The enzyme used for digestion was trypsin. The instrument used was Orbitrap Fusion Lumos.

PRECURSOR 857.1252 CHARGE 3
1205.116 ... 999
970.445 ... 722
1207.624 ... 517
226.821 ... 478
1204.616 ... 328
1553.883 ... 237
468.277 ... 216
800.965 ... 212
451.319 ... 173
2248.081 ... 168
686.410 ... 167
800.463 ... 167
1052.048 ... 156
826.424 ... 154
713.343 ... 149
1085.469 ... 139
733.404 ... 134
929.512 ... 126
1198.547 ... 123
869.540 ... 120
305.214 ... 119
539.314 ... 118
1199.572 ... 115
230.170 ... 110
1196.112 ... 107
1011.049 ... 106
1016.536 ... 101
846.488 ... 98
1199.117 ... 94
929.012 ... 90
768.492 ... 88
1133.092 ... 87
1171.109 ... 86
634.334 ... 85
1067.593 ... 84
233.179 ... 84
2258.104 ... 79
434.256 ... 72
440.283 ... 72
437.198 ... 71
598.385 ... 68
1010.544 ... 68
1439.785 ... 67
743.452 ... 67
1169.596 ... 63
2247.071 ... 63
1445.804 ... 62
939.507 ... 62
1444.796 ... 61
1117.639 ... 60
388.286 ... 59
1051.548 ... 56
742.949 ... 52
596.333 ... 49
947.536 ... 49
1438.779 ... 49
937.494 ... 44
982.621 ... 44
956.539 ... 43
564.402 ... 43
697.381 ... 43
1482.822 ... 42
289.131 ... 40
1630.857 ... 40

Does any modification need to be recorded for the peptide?
Affirmative: a TMTpro tag on the N-terminus and a TMTpro tag on K7.

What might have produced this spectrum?
* (+304.21)-YAGTELK(+304.21)LDGAEYLMMR (confidence 0.99)

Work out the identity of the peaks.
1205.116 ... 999 unknown
970.445 ... 722 y_8
1207.624 ... 517 unknown
226.821 ... 478 unknown
1204.616 ... 328 unknown
1553.883 ... 237 unknown
468.277 ... 216 b_1
800.965 ... 212 b_9++ isotope
451.319 ... 173 unknown
2248.081 ... 168 unknown
686.410 ... 167 b_7++
800.463 ... 167 b_9++
1052.048 ... 156 unknown
826.424 ... 154 b_5
713.343 ... 149 y_5
1085.469 ... 139 y_9
733.404 ... 134 unknown
929.512 ... 126 b_12++ isotope
1198.547 ... 123 y_10
869.540 ... 120 unknown
305.214 ... 119 intact tag
539.314 ... 118 b_2
1199.572 ... 115 unknown
230.170 ... 110 unknown
1196.112 ... 107 unknown
1011.049 ... 106 b_13++ isotope
1016.536 ... 101 unknown
846.488 ... 98 unknown
1199.117 ... 94 unknown
929.012 ... 90 b_12++
768.492 ... 88 unknown
1133.092 ... 87 unknown
1171.109 ... 86 unknown
634.334 ... 85 unknown
1067.593 ... 84 unknown
233.179 ... 84 unknown
2258.104 ... 79 unknown
434.256 ... 72 unknown
440.283 ... 72 a_1
437.198 ... 71 y_3
598.385 ... 68 unknown
1010.544 ... 68 b_13++
1439.785 ... 67 unknown
743.452 ... 67 b_8++ isotope
1169.596 ... 63 unknown
2247.071 ... 63 unknown
1445.804 ... 62 unknown
939.507 ... 62 b_6
1444.796 ... 61 unknown
1117.639 ... 60 unknown
388.286 ... 59 unknown
1051.548 ... 56 y_16++
742.949 ... 52 b_8++
596.333 ... 49 b_3
947.536 ... 49 unknown
1438.779 ... 49 unknown
937.494 ... 44 unknown
982.621 ... 44 unknown
956.539 ... 43 unknown
564.402 ... 43 unknown
697.381 ... 43 b_4
1482.822 ... 42 unknown
289.131 ... 40 y_2-NH3
1630.857 ... 40 y_11
Probably co-isolated: (+304.21)-EAEVITGIFK(+304.21) [z=2] - y_1 at 451.319, y_2 at 598.385, b_3 at 634.334, b_4 at 733.404, y_4 at 768.492, b_5 at 846.488, y_5 at 869.540, b_6 at 947.536, y_6 at 982.621, b_8 at 1117.639